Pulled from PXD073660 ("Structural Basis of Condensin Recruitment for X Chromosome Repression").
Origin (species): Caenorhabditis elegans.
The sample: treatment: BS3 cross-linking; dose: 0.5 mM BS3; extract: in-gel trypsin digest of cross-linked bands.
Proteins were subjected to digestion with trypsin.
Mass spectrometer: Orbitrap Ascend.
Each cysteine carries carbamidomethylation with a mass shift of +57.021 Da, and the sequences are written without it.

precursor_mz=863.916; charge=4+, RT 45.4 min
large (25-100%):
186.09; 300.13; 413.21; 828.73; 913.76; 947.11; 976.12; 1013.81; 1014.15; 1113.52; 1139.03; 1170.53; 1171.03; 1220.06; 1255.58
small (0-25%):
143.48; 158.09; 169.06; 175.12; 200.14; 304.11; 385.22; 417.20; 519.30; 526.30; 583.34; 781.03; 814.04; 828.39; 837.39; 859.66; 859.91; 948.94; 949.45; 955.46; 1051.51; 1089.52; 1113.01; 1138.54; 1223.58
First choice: NANLISTDIAVDNDVN(-nh3)M(ox)EEDDKPGPSRPATVR
Confidence: very low
Observed mass: 3451.635 Da
Peaks accounted for:
158.09 → a2
169.06 → b2-NH3
175.12 → y1
186.09 → b2
300.13 → b3
304.11 → internal STD
385.22 → y7-NH3++
413.21 → b4
417.20 → internal ISTD
519.30 → y10++
526.30 → b5
583.34 → y11++
781.03 → y21+++
814.04 → y22+++
859.66 → prec-NH3++++
859.91 → prec-NH3++++ iso1
913.76 → y25+++
949.45 → y17++
1014.15 → y28+++
1113.52 → y20++
1139.03 → y21-CH4SO++
1171.03 → y21++